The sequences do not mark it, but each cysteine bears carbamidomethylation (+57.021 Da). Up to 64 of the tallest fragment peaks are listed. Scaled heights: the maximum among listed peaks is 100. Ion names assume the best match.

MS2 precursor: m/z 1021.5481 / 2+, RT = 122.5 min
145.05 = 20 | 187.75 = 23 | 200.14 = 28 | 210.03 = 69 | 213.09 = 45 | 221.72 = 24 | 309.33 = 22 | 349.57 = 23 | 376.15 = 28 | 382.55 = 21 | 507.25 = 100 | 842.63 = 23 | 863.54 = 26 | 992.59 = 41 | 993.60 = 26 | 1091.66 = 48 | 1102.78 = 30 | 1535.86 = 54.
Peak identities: 507.25: y4; 863.54: b8; 992.59: b9; 1091.66: b10; 1535.86: b14; 213.09: PD internal; 376.15: PDY internal
Interpretation: GVPLRLVQEVKDSNPDYI (confidence 0.60)

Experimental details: Species listed for the study: Leishmania tarentolae and Trypanosoma cruzi cruzi. Proteins precipitated in cold ammonium acetate/methanol, digested with trypsin, analysed by nanoLC-MS/MS on a Q Exactive Plus with EASY-nanoLC 1000, label-free. The peptides result from digestion with trypsin. The experiment used HCD for fragmentation.